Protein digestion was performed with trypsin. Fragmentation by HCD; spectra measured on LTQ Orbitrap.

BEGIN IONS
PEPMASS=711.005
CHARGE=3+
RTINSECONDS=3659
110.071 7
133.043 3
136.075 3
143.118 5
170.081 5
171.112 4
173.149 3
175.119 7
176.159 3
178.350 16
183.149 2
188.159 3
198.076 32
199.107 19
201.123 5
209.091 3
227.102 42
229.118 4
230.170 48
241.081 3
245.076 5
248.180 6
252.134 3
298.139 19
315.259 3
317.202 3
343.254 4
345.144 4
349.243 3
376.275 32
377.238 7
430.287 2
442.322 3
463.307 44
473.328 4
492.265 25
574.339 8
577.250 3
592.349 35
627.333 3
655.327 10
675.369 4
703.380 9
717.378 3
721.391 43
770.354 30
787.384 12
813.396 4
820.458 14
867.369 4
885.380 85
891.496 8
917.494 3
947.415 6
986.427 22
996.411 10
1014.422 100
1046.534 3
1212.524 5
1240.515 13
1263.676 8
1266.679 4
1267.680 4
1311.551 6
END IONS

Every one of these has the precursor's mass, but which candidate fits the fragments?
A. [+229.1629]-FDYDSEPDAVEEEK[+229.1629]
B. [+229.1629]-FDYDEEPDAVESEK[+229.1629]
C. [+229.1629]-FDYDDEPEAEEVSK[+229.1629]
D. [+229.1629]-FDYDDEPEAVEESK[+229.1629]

Chosen: D ([+229.1629]-FDYDDEPEAVEESK[+229.1629]). b and y ion matches: 6 for A, 11 for B, 12 for C and 14 for D.

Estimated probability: 99%
Fragment assignments: [(1014.422, "b6"), (885.380, "b5"), (230.170, "intact tag"), (463.307, "y2"), (721.391, "y4"), (227.102, "int. EP"), (592.349, "y3"), (376.275, "y1"), (770.354, "b4"), (492.265, "b2"), (986.427, "a6"), (298.139, "int. PEA"), (199.107, "int. EP-28"), (820.458, "y5"), (1240.515, "b8"), (655.327, "b3"), (996.411, "b6-18"), (703.380, "y4-18"), (574.339, "y3-18"), (891.496, "y6"), (377.238, "b1"), (1311.551, "b9"), (201.123, "int. VE-28"), (143.118, "int. AV-28"), (1212.524, "a8"), (245.076, "int. DE"), (229.118, "int. VE"), (867.369, "b5-18"), (171.112, "int. AV"), (627.333, "a3"), (136.075, "immonium Y"), (209.091, "int. EP-18"), (349.243, "a1")]